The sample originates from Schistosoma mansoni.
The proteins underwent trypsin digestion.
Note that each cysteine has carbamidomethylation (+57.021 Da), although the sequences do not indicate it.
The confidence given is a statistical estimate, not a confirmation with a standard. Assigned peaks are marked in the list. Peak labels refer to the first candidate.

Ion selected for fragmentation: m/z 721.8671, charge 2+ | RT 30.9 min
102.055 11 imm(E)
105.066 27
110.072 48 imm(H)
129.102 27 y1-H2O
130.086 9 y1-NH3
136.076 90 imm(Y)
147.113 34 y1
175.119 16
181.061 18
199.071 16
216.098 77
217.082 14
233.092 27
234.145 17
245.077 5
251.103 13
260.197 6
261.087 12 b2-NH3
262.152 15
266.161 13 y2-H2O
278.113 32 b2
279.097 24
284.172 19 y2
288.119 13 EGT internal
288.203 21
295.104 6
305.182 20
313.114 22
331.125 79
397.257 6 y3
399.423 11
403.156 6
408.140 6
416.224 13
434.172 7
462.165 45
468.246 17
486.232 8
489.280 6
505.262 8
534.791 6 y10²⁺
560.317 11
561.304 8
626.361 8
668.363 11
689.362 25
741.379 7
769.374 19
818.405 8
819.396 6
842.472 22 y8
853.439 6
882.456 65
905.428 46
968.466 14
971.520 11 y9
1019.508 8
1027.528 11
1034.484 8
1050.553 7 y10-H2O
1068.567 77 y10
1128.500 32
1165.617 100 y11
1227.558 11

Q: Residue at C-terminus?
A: Lysine [K].

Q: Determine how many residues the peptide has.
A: 13 residues.

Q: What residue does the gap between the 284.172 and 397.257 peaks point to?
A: Peak-to-peak difference 113.085; matches leucine or isoleucine (L/I), residue mass 113.084.

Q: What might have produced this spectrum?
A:
#1 YNPPEGTTSVLHK | firm, 99%